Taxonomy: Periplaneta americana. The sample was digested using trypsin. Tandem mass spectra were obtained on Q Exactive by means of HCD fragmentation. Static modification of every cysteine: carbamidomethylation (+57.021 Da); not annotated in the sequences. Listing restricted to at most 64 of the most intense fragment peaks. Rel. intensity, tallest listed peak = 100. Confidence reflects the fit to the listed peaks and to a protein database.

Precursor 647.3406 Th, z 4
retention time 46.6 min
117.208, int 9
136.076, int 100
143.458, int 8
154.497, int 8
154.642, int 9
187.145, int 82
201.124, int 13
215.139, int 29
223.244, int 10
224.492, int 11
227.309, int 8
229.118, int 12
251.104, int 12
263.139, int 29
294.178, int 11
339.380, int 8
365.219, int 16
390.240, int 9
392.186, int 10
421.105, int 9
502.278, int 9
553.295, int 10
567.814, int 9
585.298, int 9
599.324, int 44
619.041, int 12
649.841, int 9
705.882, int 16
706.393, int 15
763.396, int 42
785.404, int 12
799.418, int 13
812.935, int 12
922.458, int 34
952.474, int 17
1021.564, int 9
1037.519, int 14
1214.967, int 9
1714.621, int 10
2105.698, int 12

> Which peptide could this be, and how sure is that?
TLADLGLDYVDLYLVHWPHAFK [99%]

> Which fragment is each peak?
136.076 [Y immonium]; 187.145 [a2]; 201.124 [internal-DL-CO]; 215.139 [b2]; 229.118 [internal-DL]; 263.139 [internal-YV]; 294.178 [y2]; 365.219 [y3]; 390.240 [internal-LYL]; 502.278 [y4]; 553.295 [b6-H2O]; 567.814 [y9²⁺]; 599.324 [y5]; 705.882 [y11²⁺]; 763.396 [y12²⁺]; 785.404 [y6]; 799.418 [b8]; 812.935 [y13²⁺]; 922.458 [y7]